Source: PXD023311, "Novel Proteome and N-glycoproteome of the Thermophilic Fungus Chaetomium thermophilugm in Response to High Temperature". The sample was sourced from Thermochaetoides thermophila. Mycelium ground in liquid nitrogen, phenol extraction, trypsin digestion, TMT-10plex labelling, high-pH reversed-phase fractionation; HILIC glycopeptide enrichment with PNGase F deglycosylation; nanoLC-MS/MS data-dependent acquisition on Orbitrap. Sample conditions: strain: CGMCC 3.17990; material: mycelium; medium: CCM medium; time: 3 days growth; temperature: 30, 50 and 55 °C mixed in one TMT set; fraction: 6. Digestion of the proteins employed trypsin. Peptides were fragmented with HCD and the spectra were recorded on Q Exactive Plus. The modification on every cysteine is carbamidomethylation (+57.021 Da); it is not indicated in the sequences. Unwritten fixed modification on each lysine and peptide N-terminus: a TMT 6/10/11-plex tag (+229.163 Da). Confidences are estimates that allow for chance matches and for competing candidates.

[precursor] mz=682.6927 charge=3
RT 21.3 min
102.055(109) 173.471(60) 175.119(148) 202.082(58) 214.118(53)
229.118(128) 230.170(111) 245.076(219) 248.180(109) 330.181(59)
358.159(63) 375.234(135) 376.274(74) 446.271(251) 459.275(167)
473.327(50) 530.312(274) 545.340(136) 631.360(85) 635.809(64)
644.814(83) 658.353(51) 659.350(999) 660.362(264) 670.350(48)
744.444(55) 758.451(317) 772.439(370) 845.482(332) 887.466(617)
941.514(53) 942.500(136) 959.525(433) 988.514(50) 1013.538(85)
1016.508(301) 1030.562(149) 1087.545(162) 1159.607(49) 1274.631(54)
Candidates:
1. TQAEIDEANSVNVASLR: 0.99
Mods: only the fixed ones
Chemical formula: C82[13C]4H145N24[15N]O32
Monoisotopic mass: 2045.0592 Da
Mass error: -1.4 ppm
Explained intensity: 88%
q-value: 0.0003
From protein: Cytochrome b-c1 complex subunit Rieske, mitochondrial (CTHT_0036520, G0S7E0)
Species: Chaetomium thermophilum
Measured neutral mass: 2045.056 Da
Residues whose order the peaks leave open: T1-Q2, V11-N12, S15-L16
Peak identities: imm. E at 102.055 | y1 at 175.119 | int(NS) at 202.082 | int(VN) at 214.118 | int(ID) at 229.118 | cleaved tag at 230.170 | int(DE) at 245.076 | int(EID) at 358.159 | y3 at 375.234 | y4 at 446.271 | b2 at 459.275 | b3 at 530.312 | y5 at 545.340 | a4 at 631.360 | b4 at 659.350 | a5 at 744.444 | y7 at 758.451 | b5 at 772.439 | y8 at 845.482 | b6 at 887.466 | y9-H2O at 941.514 | y9-NH3 at 942.500 | y9 at 959.525 | a7 at 988.514 | y10-NH3 at 1013.538 | b7 at 1016.508 | y10 at 1030.562 | b8 at 1087.545 | y11 at 1159.607 | y12 at 1274.631